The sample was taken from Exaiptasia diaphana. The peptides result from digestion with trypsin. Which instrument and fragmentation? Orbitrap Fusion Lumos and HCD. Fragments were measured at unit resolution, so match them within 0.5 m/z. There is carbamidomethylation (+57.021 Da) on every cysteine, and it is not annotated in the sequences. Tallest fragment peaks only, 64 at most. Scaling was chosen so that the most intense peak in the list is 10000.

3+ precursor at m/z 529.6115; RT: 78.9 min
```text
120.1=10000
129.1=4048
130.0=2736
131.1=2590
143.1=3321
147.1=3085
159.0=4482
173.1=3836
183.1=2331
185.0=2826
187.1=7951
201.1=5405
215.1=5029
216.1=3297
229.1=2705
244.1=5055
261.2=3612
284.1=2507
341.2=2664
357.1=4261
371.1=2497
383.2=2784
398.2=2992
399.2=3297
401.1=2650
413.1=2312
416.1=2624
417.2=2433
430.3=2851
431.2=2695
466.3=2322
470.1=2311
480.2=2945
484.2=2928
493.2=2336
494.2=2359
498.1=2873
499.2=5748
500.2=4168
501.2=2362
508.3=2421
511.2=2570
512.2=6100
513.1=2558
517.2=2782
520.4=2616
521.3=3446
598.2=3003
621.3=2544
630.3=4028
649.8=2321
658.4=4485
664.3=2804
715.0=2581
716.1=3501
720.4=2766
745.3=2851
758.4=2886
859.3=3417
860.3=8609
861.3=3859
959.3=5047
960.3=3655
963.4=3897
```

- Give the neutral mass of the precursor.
  1585.813 Da, the result of (m/z minus 1.00728) times 3.

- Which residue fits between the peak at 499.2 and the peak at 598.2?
  Gap of 99.0 observed, consistent with residue mass 99.1 for valine (V).

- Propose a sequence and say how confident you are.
  ASLNELVDFVTHNK
Confidence: almost certain

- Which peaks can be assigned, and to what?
  120.1 (imm F), 129.1 (y(1)-H2O+), 147.1 (y(1)+), 159.0 (b(2)+), 244.1 (a(3)+), 261.2 (y(2)+), 398.2 (y(3)+), 480.2 (y(8)++), 498.1 (b(5)-NH3+), 499.2 (y(4)+), 598.2 (y(5)+), 658.4 (y(11)++), 664.3 (b(12)++), 715.0 (y(12)++), 745.3 (y(6)+), 758.4 (y(13)++), 860.3 (y(7)+), 861.3 (y(7)+ isotope), 959.3 (y(8)+), 960.3 (y(8)+ isotope)